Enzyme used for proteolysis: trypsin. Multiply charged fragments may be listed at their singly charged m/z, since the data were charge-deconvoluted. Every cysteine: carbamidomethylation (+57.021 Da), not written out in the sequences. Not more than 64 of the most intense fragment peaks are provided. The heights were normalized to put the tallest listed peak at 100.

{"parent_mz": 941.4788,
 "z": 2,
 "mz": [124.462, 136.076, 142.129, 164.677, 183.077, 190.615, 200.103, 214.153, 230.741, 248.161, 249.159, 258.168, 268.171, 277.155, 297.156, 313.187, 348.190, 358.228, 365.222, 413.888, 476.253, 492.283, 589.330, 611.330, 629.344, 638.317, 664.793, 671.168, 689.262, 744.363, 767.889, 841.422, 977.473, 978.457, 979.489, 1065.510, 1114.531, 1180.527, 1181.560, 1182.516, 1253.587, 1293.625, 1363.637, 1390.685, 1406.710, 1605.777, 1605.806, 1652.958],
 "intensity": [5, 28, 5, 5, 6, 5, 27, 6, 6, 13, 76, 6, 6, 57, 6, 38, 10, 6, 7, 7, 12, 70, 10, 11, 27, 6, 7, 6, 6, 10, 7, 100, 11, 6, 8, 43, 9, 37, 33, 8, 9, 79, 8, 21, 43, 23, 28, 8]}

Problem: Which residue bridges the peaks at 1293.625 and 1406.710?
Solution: The step is 113.085; leucine or isoleucine (L/I) has residue mass 113.084 and matches it.

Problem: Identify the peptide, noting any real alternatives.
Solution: YIAQLLDSHPDHPFTK
Reliability: very high

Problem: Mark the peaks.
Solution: 841.42 = y7; 1293.63 = y11; 249.16 = a2; 492.28 = y4; 277.16 = b2; 1065.51 = y9; 1406.71 = y12; 313.19 = int(IAQ); 1180.53 = y10; 1605.81 = y14; 136.08 = imm(Y); 200.10 = int(AQ); 629.34 = y5; 1390.69 = b12; 248.16 = y2; 476.25 = b4; 611.33 = y5-18; 348.19 = b3; 744.36 = y6; 589.33 = b5; 767.89 = y13(2+); 638.32 = y11-18(2+)

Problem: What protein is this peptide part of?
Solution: Coatomer subunit epsilon (LOC118273993, A0A9R0EBI3, Spodoptera frugiperda), residues 265 to 280; the same sequence is also encoded elsewhere (other genes: 2).

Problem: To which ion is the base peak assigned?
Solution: m/z 841.422 represents y7, namely the last 7 residues (PDHPFTK), charge 1+.